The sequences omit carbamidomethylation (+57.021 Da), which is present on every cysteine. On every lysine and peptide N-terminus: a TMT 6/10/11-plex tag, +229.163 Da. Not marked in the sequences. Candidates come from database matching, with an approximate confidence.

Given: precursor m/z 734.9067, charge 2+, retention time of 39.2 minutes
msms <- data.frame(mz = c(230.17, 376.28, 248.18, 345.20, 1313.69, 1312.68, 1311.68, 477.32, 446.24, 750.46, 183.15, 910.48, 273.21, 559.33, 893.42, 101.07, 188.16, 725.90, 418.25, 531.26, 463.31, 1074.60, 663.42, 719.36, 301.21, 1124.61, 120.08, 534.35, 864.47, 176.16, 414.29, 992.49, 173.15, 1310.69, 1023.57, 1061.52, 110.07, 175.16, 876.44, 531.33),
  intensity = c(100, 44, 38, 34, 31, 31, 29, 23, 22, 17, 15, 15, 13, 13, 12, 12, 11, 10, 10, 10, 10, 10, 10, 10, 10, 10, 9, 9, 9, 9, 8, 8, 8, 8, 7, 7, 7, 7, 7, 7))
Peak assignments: 376.28: y1 +K | 477.32: y2 +T | 663.42: y4 +SV | 750.46: y5 +S | 910.48: y6 +C | 1023.57: y7 +L | 1124.61: y8 +T | 345.20: b1 +D | 446.24: b2 +T | 559.33: b3 +L | 719.36: b4 +C | 893.42: b6 +SS | 992.49: b7 +V | 418.25: a2 | 531.33: a3 | 725.90: precursor-H2O^2 | 230.17: tag ion
Candidate peptides:
#1 DTLCSSVTK	99%
Elemental formula: C56[13C]8H111N13[15N]2O21S; Error: -1.4 ppm; Bond coverage: 8 of 8

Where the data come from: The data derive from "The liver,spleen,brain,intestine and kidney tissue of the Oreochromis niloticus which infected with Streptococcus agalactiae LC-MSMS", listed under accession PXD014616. This sample is of Oreochromis niloticus niloticus origin. Sample details: fraction: 10. Protein digestion was performed with trypsin. Spectra from Q Exactive, fragmentation method HCD.